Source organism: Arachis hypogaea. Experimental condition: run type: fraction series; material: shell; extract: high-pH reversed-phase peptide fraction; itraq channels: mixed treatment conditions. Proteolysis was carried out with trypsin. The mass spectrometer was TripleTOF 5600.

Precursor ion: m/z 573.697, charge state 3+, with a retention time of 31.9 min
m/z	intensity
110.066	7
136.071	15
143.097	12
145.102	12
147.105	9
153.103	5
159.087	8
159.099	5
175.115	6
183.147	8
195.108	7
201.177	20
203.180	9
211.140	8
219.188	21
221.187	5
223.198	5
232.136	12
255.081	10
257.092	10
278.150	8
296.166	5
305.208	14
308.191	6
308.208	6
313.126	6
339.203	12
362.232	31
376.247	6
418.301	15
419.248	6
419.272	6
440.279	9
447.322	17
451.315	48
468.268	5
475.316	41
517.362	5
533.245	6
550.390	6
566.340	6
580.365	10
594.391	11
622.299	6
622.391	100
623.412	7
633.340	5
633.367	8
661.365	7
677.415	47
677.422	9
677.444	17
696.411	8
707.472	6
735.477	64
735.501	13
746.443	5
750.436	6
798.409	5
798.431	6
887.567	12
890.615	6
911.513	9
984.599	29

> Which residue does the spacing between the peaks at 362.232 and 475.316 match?
Delta = 113.084; match: leucine or isoleucine (L/I) (residue mass 113.084).

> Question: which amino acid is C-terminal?
K (lysine).

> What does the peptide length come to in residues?
Peptide length = 10 residues.

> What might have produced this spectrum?
[iTRAQ8plex]-GIFIPPLPEK[iTRAQ8plex] [0.99]

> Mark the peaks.
b1+ (362.232) | a2+ (447.322) | y1+ (451.315) | b2+ (475.316) | y2+ (580.365) | a3+ (594.391) | b3+ (622.391) | y3+ (677.415) | a4+ (707.472) | b4+ (735.477) | y5+ (887.567) | y6+ (984.599)

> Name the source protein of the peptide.
PX domain-containing protein (Ahy_A02g005642, A0A445E7D1), residues 96 to 105.

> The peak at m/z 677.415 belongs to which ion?
Ion y3+ is the peak at m/z 677.415: the last 3 residues (PEK), charge 1+.

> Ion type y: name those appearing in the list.
y1, y2, y3, y5 and y6.

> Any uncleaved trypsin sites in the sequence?
No.